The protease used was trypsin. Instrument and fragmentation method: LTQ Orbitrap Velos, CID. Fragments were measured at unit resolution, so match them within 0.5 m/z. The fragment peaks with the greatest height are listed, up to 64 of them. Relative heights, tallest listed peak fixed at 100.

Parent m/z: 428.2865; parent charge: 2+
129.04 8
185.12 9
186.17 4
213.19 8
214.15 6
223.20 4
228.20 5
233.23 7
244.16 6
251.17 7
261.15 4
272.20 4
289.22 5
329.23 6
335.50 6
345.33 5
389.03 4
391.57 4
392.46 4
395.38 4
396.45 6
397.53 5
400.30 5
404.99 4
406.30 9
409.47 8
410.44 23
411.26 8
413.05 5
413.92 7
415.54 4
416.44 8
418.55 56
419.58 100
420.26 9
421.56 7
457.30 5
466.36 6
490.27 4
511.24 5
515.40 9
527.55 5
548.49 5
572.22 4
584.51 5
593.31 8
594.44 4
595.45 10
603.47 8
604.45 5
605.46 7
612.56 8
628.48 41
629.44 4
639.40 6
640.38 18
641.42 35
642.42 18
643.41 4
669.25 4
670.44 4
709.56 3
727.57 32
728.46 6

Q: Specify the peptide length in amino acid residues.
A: Number of residues: 8.

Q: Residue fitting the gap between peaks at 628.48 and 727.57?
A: The peaks are 99.09 apart, matching valine (V) with residue mass 99.07.

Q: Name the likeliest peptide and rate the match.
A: KVLGITPK - 0.99

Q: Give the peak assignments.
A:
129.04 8 ?
185.12 9 ?
186.17 4 ?
213.19 8 ?
214.15 6 ?
223.20 4 ?
228.20 5 b2+
233.23 7 ?
244.16 6 y2+
251.17 7 ?
261.15 4 ?
272.20 4 ?
289.22 5 ?
329.23 6 ?
335.50 6 ?
345.33 5 y3+
389.03 4 ?
391.57 4 ?
392.46 4 ?
395.38 4 ?
396.45 6 ?
397.53 5 ?
400.30 5 ?
404.99 4 ?
406.30 9 ?
409.47 8 ?
410.44 23 ?
411.26 8 ?
413.05 5 ?
413.92 7 ?
415.54 4 ?
416.44 8 ?
418.55 56 ?
419.58 100 precursor-H2O++
420.26 9 precursor-NH3++
421.56 7 ?
457.30 5 ?
466.36 6 ?
490.27 4 ?
511.24 5 ?
515.40 9 y5+
527.55 5 ?
548.49 5 ?
572.22 4 ?
584.51 5 ?
593.31 8 ?
594.44 4 ?
595.45 10 b6-NH3+
603.47 8 ?
604.45 5 ?
605.46 7 ?
612.56 8 b6+
628.48 41 y6+
629.44 4 y6+ isotope
639.40 6 ?
640.38 18 ?
641.42 35 ?
642.42 18 ?
643.41 4 ?
669.25 4 ?
670.44 4 ?
709.56 3 ?
727.57 32 y7+
728.46 6 y7+ isotope

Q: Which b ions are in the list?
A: b2 and b6.

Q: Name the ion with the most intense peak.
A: The ion precursor-H2O++ accounts for m/z 419.58: the whole peptide after loss of water.